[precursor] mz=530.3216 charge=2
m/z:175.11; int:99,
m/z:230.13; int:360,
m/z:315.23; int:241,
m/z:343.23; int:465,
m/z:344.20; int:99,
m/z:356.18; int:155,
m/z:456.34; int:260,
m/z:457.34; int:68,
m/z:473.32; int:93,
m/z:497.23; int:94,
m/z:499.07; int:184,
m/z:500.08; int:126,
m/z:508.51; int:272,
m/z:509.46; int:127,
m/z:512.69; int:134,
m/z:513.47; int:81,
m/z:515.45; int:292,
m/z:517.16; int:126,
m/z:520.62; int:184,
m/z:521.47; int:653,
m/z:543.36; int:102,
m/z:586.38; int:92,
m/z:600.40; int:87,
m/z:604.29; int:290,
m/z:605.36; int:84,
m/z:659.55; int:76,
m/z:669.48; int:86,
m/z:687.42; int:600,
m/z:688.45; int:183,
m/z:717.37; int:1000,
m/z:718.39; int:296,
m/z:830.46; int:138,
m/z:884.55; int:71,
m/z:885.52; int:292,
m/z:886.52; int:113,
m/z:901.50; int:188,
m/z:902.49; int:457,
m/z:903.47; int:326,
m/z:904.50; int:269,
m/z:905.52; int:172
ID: [TMT6plex]-IISGSPTR - 99%
Modified residues: a TMT 6/10/11-plex tag on the N-terminus; Formula: C43[13C]4H83N12[15N]O14; Theoretical neutral mass: 1058.6287 Da; Precursor mass error: -0.0 ppm; Matched intensity: 62%; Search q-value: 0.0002; Source protein: Circadian clock oscillator protein KaiC (kaiC, Q79PF4); Position in protein: 489-496; Protein's organism: Synechococcus elongatus; Observed mass: 1058.629 Da; Residues the ladder does not order: P6-T7
Fragment ions: 175.11 -> y1 | 315.23 -> a1 | 343.23 -> b1 | 356.18 -> y3-17 | 456.34 -> b2 | 457.34 -> b2 M+1 | 515.45 -> a3 | 517.16 -> y5 | 521.47 -> precursor-18^2+ | 543.36 -> b3 | 600.40 -> b4 | 604.29 -> y6 | 605.36 -> y6 M+1 | 659.55 -> a5 | 669.48 -> b5-18 | 687.42 -> b5 | 688.45 -> b5 M+1 | 717.37 -> y7 | 718.39 -> y7 M+1 | 885.52 -> b7 | 886.52 -> b7 M+1

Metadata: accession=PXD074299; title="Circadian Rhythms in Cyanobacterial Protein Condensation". Sample species: Synechococcus elongatus PCC 7942 = FACHB-805. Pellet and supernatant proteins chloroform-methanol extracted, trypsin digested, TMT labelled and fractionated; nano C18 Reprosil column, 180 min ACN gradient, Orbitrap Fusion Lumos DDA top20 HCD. Sample conditions: strain: PCC 7942; time: dusk; extract: insoluble pellet fraction. Protein digestion was performed with trypsin. Peptides were fragmented with CID and the spectra were recorded on Orbitrap Fusion Lumos. Fragment tolerance: 0.5 m/z.